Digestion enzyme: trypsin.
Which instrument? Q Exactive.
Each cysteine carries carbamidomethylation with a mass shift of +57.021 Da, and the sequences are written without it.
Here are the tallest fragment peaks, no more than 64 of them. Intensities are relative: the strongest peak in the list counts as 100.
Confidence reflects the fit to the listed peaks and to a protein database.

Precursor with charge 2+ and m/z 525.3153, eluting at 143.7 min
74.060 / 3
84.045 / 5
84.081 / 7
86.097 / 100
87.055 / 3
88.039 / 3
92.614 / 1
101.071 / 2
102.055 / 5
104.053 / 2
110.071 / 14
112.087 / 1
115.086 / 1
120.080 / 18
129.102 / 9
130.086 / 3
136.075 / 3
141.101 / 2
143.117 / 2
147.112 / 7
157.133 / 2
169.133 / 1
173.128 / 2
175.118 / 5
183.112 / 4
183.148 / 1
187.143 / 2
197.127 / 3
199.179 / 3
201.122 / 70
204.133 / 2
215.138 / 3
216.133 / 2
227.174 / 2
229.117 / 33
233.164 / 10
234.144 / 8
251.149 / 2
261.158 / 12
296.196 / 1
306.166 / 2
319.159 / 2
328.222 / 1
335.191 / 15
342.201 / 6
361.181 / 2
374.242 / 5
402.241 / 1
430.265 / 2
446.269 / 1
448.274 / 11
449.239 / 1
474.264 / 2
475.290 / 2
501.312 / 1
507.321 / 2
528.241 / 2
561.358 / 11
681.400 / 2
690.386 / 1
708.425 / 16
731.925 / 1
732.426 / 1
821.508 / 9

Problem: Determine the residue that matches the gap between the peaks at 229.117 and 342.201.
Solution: Observed 113.084, residue mass 113.084, matched to leucine or isoleucine (L/I).

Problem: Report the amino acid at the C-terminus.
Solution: Lysine (K).

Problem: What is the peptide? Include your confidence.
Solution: DLLFILTSK (prob. 99%)

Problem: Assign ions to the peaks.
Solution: 147.11 (y1), 234.14 (y2), 335.19 (y3), 448.27 (y4), 561.36 (y5), 708.43 (y6), 821.51 (y7), 229.12 (b2), 342.20 (b3), 129.10 (y1-H2O), 130.09 (y1-NH3), 216.13 (y2-H2O), 430.27 (y4-H2O), 88.04 (a1), 201.12 (a2), 187.14 (internal-LT-CO), 197.13 (internal-LT-H2O), 199.18 (internal-LL-CO), 215.14 (internal-LT), 227.17 (internal-LL), 233.16 (internal-LF-CO), 261.16 (internal-LF), 328.22 (internal-ILT), 374.24 (internal-LLF), 475.29 (internal-FILT), 74.06 (imm. T), 84.08 (imm. K-NH3), 86.10 (imm. L/I), 120.08 (imm. F)

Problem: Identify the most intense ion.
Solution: The peak at m/z 86.097 is assigned to imm. L/I, which represents the immonium ion of leucine or isoleucine.